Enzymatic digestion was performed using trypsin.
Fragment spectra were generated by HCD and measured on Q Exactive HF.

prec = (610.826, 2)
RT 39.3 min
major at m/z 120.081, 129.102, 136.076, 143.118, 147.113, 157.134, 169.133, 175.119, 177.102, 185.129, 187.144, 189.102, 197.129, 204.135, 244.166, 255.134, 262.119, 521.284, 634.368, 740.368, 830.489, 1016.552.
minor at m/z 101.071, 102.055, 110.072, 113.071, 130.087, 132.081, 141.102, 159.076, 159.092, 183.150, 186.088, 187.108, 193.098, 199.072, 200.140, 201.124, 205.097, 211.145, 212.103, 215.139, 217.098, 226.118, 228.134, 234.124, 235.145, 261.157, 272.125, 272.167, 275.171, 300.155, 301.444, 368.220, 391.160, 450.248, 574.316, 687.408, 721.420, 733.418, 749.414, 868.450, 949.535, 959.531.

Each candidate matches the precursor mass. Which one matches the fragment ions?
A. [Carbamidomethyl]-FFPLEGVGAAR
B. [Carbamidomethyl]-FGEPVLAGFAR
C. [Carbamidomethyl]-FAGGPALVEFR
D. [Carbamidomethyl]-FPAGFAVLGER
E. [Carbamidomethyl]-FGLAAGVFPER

The answer is B, [Carbamidomethyl]-FGEPVLAGFAR.

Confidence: highly likely
Fragment matches: imm(E) = 102.055, imm(F) = 120.081, y1 = 175.119, a1 = 177.102, b1 = 205.097, a2 = 234.124, b2 = 262.119, b3 = 391.160, y4 = 450.248, y5 = 521.284, y6 = 634.368, y8 = 830.489, y9 = 959.531, y10 = 1016.552